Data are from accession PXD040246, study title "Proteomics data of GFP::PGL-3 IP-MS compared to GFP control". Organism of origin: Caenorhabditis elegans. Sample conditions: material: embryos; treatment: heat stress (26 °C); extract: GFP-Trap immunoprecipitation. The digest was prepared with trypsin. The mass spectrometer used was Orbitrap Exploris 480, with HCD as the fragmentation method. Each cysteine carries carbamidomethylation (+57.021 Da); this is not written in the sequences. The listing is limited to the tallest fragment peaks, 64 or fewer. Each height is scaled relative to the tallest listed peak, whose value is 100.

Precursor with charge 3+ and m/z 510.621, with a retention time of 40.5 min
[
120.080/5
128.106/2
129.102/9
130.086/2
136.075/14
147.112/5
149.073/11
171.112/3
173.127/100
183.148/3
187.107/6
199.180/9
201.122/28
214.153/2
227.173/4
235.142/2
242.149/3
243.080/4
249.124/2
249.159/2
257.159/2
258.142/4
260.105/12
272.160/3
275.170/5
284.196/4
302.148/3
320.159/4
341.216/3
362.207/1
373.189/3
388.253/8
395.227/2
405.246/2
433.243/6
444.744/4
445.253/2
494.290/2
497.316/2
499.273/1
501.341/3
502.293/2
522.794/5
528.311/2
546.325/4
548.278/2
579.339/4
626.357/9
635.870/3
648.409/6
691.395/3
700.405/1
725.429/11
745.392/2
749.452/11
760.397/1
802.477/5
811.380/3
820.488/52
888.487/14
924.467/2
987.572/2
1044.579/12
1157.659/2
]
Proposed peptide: MQLIGVYVERPPK
Est. probability: 0.99
Modified residues: none
Molecular formula: C70H116N18O18S
Intensity explained: 32%
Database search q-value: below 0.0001
Taxon: Caenorhabditis elegans
Assigned peaks: 136.075 Imm-Y, 888.487 y7, 1044.579 y9, 260.105 b2, 725.429 y6, 626.357 y5, 129.102 y1-H2O, 433.243 internal-IGVY, 147.112 y1, 522.794 y9²⁺, 579.339 y10²⁺, 444.744 y7²⁺, 320.159 internal-GVY, 284.196 internal-LIG, 243.080 b2-NH3, 341.216 y3, 635.870 y11²⁺, 691.395 y12-NH3²⁺, 373.189 b3, 171.112 y3²⁺, 130.086 y1-NH3, 497.316 y4, 1157.659 y10, 249.159 y4²⁺, 548.278 internal-YVER, 362.207 internal-VYV